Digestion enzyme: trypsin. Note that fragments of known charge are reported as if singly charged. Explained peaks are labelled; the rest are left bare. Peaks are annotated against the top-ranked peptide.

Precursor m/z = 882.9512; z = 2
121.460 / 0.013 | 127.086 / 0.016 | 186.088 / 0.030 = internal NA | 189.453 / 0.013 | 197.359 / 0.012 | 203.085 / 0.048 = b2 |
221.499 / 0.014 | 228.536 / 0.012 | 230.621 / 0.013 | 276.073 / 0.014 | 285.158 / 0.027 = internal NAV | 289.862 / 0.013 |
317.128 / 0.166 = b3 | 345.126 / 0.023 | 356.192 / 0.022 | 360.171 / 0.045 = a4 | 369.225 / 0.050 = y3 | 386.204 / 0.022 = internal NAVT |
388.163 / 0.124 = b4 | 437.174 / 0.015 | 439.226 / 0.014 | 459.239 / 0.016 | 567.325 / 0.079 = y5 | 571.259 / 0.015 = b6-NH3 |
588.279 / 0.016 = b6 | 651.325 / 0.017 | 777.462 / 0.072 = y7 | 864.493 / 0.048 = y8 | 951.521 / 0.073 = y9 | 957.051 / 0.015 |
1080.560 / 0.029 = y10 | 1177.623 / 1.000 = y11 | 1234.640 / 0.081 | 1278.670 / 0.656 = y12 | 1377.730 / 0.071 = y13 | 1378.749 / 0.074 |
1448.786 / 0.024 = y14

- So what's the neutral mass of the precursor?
  Multiplying (m/z − 1.00728) by 2 gives a neutral mass of 1763.888 Da.

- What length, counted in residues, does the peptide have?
  17 residues.

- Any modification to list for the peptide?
  No, none to report.

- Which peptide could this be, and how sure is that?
  1. AMNAVTPESSPLPTPPR: 99%

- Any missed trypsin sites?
  Missed cleavages: none.

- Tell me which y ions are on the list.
  y3, y5, y7, y8, y9, y10, y11, y12, y13 and y14.

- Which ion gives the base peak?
  m/z 1177.623 represents y11, namely the last 11 residues (PESSPLPTPPR), charge 1+.

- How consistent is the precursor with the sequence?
  A theoretical m/z of 882.9511 puts the error at +0.1 ppm.